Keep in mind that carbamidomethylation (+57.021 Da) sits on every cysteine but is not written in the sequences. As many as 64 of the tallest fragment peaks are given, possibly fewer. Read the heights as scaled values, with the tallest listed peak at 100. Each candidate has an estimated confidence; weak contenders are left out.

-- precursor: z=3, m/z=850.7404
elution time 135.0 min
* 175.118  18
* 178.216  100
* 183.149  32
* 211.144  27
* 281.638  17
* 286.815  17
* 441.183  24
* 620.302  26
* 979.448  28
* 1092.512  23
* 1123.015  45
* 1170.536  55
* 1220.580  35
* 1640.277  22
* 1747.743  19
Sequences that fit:
1. LPPPMDCPTALHQLMLDCWVR: 90%
Modifications: only the fixed ones | Monoisotopic mass: 2549.2051 Da | Mass error: -2.3 ppm | Explained intensity: 50% | Bond coverage: 6 of 20
Peak labels: 175.118 is y1, 183.149 is a2, 211.144 is b2, 620.302 is y4, 979.448 is y7, 1092.512 is y8, 1170.536 is y19++, 1220.580 is y9

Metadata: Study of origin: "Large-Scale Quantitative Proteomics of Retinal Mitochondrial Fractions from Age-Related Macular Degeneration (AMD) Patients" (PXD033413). The sample analysed here came from Homo sapiens. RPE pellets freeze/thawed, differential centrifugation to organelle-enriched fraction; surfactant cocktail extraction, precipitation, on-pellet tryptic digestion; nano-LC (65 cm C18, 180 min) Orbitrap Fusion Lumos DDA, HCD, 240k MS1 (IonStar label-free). Cleavage enzyme: trypsin. Run on Orbitrap Fusion Lumos.